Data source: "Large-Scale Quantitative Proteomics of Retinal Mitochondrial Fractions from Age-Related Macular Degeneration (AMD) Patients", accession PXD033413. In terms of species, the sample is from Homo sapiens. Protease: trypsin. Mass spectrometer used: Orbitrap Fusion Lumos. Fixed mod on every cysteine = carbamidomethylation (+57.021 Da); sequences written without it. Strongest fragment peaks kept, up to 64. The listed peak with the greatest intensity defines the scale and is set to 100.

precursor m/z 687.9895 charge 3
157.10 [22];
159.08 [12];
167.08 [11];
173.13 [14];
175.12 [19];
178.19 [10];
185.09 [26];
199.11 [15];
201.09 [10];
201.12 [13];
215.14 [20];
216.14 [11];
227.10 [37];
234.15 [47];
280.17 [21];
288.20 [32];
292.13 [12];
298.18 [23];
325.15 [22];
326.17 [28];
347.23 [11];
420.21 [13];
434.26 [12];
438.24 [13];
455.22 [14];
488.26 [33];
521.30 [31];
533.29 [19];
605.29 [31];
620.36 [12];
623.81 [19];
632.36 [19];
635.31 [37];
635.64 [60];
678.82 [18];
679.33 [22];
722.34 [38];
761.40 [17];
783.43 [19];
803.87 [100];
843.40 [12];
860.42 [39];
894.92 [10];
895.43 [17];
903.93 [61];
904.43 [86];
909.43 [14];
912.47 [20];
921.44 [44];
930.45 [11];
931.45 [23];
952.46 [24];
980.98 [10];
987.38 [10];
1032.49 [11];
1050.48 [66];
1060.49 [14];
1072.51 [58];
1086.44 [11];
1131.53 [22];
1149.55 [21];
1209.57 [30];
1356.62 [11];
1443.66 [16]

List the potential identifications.
- TGPSIYSFHCEYVSSLSK: 0.99

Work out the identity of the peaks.
234.15: y2, 347.23: y3, 434.26: y4, 521.30: y5, 620.36: y6, 783.43: y7, 912.47: y8, 1072.51: y9, 1209.57: y10, 605.29: y10++, 1356.62: y11, 678.82: y11++, 1443.66: y12, 722.34: y12++, 803.87: y13++, 860.42: y14++, 903.93: y15++, 952.46: y16++, 635.31: y16+++, 980.98: y17++, 159.08: b2, 216.14: y2-H2O, 894.92: y15-H2O++, 895.43: y15-NH3++, 325.15: b4-H2O, 438.24: b5-H2O, 157.10: int. PS-CO, 167.08: int. PS-H2O, 173.13: int. SI-CO, 185.09: int. PS, 201.12: int. SI, 280.17: int. PSI-H2O, 298.18: int. PSI, 635.64: y16+++ 13C, 679.33: y11++ 13C, 904.43: y15++ 13C